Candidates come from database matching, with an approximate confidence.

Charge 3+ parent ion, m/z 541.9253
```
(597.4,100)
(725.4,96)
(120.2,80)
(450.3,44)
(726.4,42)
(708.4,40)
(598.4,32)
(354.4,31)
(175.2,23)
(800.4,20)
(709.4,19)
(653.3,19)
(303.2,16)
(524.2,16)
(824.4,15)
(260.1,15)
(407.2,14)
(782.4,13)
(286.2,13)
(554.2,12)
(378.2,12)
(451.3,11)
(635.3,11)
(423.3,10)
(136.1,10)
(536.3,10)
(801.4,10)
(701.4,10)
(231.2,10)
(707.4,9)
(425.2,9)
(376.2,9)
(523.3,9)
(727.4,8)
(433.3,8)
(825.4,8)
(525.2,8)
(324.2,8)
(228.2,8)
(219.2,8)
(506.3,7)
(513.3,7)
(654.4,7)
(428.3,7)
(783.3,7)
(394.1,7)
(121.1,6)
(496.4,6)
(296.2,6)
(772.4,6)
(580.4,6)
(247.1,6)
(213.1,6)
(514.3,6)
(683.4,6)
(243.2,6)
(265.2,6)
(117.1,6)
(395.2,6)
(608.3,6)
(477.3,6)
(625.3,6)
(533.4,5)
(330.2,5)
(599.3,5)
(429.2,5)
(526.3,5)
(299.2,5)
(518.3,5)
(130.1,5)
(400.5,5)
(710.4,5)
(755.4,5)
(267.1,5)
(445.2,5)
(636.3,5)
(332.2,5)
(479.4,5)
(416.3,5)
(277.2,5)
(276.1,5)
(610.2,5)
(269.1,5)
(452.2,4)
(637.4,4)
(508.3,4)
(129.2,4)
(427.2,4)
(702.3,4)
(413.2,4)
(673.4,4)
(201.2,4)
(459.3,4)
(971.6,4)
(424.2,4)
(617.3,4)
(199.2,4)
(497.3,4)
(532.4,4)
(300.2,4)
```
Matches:
  VC(+57.02)YTEFVQFFQR: 99%
Chemical formula: C76H106N18O20S
Mass error: -0.7 ppm
Explained intensity: 62%
Backbone bonds with an ion: 10 of 11
Measured neutral mass: 1622.754 Da
Stretches of unproven order: V1-C2
Matched peaks: 597.4 -> y4, 725.4 -> y5, 120.2 -> immonium F, 450.3 -> y3, 726.4 -> y5 13C, 708.4 -> y5-NH3, 598.4 -> y4 13C, 175.2 -> y1, 800.4 -> b6, 709.4 -> y5-NH3 13C, 653.3 -> b5, 303.2 -> y2, 524.2 -> b4, 824.4 -> y6, 260.1 -> b2, 782.4 -> b6-H2O, 286.2 -> y2-NH3, 451.3 -> y3 13C, 635.3 -> b5-H2O, 423.3 -> b3, 136.1 -> immonium Y, 536.3 -> parent-H2O(3+), 801.4 -> b6 13C, 707.4 -> y5-H2O, 433.3 -> y3-NH3, 825.4 -> y6 13C, 654.4 -> b5 13C, 783.3 -> b6-H2O 13C, 580.4 -> y4-NH3, 636.3 -> b5-H2O 13C, 971.6 -> y7

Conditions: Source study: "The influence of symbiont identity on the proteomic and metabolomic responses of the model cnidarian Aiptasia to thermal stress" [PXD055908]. The sample analysed here came from Exaiptasia diaphana. Conditions of this sample: material: host tissue fraction (symbionts removed). Enzyme: trypsin. Acquired on Orbitrap Fusion Lumos with HCD. Fragment m/z values are accurate only to about 0.5.